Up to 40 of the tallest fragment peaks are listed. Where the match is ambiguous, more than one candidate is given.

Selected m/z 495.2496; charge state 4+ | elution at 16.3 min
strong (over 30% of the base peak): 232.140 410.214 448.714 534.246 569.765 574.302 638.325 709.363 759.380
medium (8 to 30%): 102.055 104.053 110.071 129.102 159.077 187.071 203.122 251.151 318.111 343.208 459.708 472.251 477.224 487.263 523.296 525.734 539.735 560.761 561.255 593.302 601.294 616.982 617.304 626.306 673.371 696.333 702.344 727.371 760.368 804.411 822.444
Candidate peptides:
#1 EAARLDALANGHGTEEAPR (confident)
Mods: none | Formula: C81H132N28O30 | Calculated monoisotopic mass: 1976.9664 Da | Explained intensity: 58% | Backbone bonds with an ion: 11 of 18 | Organism: Akkermansia muciniphila
Fragment ions:
343.21: y3
472.25: y4
601.29: y5
702.34: y6
448.71: y8 2+
477.22: y9 2+
534.25: y10 2+
569.77: y11 2+
626.31: y12 2+
593.30: y17 3+
616.98: y18 3+
727.37: b7
525.73: y10-NH3 2+
560.76: y11-H2O 2+
561.26: y11-NH3 2+
617.30: y12-H2O 2+
410.21: b4-H2O
523.30: b5-H2O
638.33: b6-H2O
709.36: b7-H2O
822.44: b8-H2O
102.06: a1
159.08: internal-GT
110.07: immonium H
Probable second peptide in the scan: GEMVPAMQK, charge 2, m/z 495.74; its peaks: b2 187.07, b3 318.11, y5 574.30, y6 673.37, y7 804.41

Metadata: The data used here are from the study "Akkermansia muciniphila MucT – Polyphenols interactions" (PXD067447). The sample material stems from Akkermansia muciniphila ATCC BAA-835. Recorded for this sample: strain: MucT (ATCC BAA-835); material: cells; medium: basal medium; treatment: vehicle control; time: 21 h. The enzyme used for digestion was trypsin. Precursors were fragmented using HCD; instrument: Orbitrap Exploris 480.